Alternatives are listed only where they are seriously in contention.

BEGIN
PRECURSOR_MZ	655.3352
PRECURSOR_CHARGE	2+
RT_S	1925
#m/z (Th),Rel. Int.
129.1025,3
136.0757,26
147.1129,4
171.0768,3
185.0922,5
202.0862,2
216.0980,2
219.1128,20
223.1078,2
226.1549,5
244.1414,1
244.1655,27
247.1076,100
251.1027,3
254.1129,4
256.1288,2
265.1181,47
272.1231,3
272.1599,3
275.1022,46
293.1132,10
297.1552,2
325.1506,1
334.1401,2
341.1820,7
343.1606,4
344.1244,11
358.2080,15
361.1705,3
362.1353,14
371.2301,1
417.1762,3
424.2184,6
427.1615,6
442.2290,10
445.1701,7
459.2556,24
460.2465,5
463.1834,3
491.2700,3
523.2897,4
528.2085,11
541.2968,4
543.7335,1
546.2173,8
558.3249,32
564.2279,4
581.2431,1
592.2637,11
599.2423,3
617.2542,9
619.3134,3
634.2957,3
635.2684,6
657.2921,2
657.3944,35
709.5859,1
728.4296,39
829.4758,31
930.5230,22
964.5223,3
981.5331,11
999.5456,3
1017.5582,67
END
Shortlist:
  (+42.01)-SYSTTAVVTNPK, 99%
Source protein: Transthyretin (TTR, P02766)
Fragment annotation:
1017.5582  y10
265.1181  a2
275.1022  b2-H2O
728.4296  y7
657.3944  y6
558.3249  y5
829.4758  y8
244.1655  y2
136.0757  imm Y
459.2556  y4
930.5230  y9
358.2080  y3
362.1353  b3-H2O
293.1132  b2
442.2290  y4-NH3
341.1820  y3-NH3
635.2684  b6-H2O
226.1549  y2-H2O
564.2279  b5-H2O
541.2968  y5-NH3
147.1129  y1
999.5456  y10-H2O
463.1834  b4-H2O
361.1705  internal STTA
272.1599  internal TAV
129.1025  y1-H2O
251.1027  internal YS
216.0980  internal TN
223.1078  internal YS-CO
371.2301  internal TAVV

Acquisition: The sample was sourced from Homo sapiens. Fragmentation | HCD.